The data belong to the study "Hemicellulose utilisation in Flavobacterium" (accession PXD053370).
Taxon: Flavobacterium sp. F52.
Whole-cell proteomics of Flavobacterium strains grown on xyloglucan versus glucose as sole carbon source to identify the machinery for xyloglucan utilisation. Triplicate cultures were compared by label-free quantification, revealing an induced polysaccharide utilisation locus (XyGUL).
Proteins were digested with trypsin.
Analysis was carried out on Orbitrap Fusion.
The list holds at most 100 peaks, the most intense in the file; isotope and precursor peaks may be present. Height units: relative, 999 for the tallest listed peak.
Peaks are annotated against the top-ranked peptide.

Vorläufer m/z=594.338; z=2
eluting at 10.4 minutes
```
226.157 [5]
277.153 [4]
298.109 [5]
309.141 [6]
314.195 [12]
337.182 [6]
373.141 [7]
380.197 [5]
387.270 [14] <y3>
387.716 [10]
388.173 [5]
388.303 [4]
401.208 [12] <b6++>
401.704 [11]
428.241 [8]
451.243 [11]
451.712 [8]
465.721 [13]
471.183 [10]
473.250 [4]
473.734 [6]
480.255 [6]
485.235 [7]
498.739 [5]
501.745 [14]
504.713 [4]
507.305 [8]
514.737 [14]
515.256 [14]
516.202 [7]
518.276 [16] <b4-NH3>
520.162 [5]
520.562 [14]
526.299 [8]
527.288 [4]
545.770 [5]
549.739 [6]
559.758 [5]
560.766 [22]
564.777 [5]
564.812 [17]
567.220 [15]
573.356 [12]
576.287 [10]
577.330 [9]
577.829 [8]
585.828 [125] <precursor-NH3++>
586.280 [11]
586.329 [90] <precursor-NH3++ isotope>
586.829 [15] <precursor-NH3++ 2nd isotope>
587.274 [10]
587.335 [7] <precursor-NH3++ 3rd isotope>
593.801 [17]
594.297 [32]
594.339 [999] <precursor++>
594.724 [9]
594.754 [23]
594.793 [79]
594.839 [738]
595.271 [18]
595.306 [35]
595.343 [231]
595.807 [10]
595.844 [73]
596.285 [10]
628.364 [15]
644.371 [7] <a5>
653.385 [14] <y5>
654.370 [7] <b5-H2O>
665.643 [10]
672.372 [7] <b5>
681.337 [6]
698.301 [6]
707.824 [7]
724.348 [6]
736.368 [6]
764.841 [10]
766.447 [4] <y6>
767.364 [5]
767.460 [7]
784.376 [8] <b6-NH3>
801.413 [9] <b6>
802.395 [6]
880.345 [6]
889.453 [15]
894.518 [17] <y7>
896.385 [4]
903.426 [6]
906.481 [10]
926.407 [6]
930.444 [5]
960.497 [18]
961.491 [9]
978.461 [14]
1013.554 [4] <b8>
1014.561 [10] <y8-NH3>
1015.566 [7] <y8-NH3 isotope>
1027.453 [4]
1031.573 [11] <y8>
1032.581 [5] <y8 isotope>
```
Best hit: RHQLHEVIR
P(correct): 99%
Also possible: none
Chemical formula: C51H86N20O13
Bonds covered: 7 of 8
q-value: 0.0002
Residues whose order the peaks leave open: V7-I8